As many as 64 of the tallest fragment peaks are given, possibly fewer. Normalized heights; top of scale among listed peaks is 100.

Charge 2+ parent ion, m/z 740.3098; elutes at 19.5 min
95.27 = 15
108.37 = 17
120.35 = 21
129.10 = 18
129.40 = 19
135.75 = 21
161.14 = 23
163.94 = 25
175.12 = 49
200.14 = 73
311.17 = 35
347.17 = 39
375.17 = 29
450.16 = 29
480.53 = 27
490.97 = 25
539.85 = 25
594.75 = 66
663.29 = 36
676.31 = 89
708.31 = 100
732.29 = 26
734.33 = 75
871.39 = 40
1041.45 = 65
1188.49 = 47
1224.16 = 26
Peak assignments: {"175.12": "y1 +R", "347.17": "y3 +GD", "663.29": "y6 +C(cam)GV", "734.33": "y7 +A", "871.39": "y8 +H", "375.17": "b3 +NLM(ox)", "1041.45": "y10-CH4SO", "1188.49": "y11-CH4SO", "311.17": "b3-CH4SO", "200.14": "a2", "708.31": "p-CH4SO++"}
ID: NLM(ox)M(ox)SHAC(cam)GVGDR
How sure: 99%
Cleavages seen: 6 of 12 | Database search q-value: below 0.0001 | Measured neutral mass: 1478.605 Da

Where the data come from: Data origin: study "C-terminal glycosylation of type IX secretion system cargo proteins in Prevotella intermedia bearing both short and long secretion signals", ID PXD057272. Sample from Prevotella intermedia ATCC 25611 = DSM 20706. The digestion used trypsin. Instrument = Orbitrap Fusion Lumos.